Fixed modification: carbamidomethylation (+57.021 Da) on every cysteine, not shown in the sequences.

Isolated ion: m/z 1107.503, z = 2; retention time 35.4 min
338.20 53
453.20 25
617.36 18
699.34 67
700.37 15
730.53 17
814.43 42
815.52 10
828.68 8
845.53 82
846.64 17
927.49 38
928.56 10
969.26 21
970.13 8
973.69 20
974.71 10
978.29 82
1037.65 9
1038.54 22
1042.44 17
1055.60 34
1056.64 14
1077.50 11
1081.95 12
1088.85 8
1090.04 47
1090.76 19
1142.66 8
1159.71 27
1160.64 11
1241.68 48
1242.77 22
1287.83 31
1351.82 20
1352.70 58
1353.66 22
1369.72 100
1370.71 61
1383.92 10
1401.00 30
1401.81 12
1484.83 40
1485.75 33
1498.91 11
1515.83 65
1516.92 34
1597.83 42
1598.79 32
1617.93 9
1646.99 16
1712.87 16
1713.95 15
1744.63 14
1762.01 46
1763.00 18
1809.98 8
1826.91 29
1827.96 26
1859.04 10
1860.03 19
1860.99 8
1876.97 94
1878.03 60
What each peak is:
y2+ 338.20
y3+ 453.20
b5+ 617.36
y5+ 699.34
y5+ isotope 700.37
b6+ 730.53
y6+ 814.43
y6+ isotope 815.52
b7+ 845.53
b7+ isotope 846.64
y7+ 927.49
y7+ isotope 928.56
y15-H2O++ 969.26
b8+ 973.69
b8+ isotope 974.71
y15++ 978.29
y8-H2O+ 1037.65
y8-NH3+ 1038.54
y16++ 1042.44
y8+ 1055.60
y8+ isotope 1056.64
b9-NH3+ 1142.66
b9+ 1159.71
b9+ isotope 1160.64
y9+ 1241.68
y9+ isotope 1242.77
b10+ 1287.83
y10-NH3+ 1352.70
y10-NH3+ isotope 1353.66
y10+ 1369.72
y10+ isotope 1370.71
y11+ 1484.83
y11+ isotope 1485.75
b12-NH3+ 1498.91
b12+ 1515.83
b12+ isotope 1516.92
y12+ 1597.83
y12+ isotope 1598.79
b13+ 1646.99
y13+ 1712.87
y13+ isotope 1713.95
b14+ 1762.01
b14+ isotope 1763.00
y14-NH3+ 1809.98
y14+ 1826.91
y14+ isotope 1827.96
b15-H2O+ 1859.04
b15-NH3+ 1860.03
b15-NH3+ isotope 1860.99
b15+ 1876.97
b15+ isotope 1878.03
Best hit: MKKNDIDQWQLDMDDYR
Probability: 99%
Chemical formula: C94H144N26O32S2 | Share of listed intensity explained: 89% | Backbone bonds with an ion: 15 of 16 | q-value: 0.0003 | From protein: Uncharacterized lipoprotein YcdA (ycdA, O34538) | Protein's organism: Bacillus subtilis

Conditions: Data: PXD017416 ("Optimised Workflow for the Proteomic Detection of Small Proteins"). The sample originates from Bacillus subtilis subsp. subtilis str. 168. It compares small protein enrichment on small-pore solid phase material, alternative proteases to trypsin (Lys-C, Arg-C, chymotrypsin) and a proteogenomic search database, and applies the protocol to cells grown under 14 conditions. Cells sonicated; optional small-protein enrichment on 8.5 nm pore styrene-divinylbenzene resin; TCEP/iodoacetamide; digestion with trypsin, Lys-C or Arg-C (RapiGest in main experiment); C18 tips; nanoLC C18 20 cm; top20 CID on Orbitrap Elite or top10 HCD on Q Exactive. The sample: strain: 168 trp+; material: cells (intracellular proteins); extract: Arg-C digest; method: LTQ Orbitrap Elite, CID. enzyme=trypsin. These are CID spectra. Fragment tolerance: 0.5 m/z.